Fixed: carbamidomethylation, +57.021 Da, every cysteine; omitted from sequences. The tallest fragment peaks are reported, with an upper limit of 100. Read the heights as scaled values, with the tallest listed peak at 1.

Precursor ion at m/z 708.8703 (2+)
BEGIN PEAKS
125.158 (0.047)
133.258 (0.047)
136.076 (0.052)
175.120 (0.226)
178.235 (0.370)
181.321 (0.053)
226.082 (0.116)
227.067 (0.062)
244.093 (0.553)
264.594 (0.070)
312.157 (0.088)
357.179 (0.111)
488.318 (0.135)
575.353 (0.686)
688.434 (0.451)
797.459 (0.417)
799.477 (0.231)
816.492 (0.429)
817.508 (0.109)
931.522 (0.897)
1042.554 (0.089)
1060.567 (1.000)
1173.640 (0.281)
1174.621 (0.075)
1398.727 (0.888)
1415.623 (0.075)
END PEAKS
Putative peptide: QDIEDQLSSIIR
Estimated confidence: 0.99
Chemical formula: C59H101N17O23 | Monoisotopic mass: 1415.7256 Da | Precursor error: +0.3 ppm | Bonds covered: 8 of 11 | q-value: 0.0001 | Observed mass: 1415.726 Da
Labelled peaks: y1 +R = 175.120 | y4 +SII = 488.318 | y5 +S = 575.353 | y6 +L = 688.434 | y7 +Q = 816.492 | y8 +D = 931.522 | y9 +E = 1060.567 | y10 +I = 1173.640 | b2 +QD = 244.093 | b3 +I = 357.179 | y7-NH3 = 799.477 | y9-H2O = 1042.554 | b2-H2O = 226.082 | b2-NH3 = 227.067

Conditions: Organisms in this study: Spodoptera frugiperda and Trichoplusia ni. The digest was prepared with trypsin. Fragment m/z values are singly charged equivalents where a charge could be assigned, and as recorded otherwise.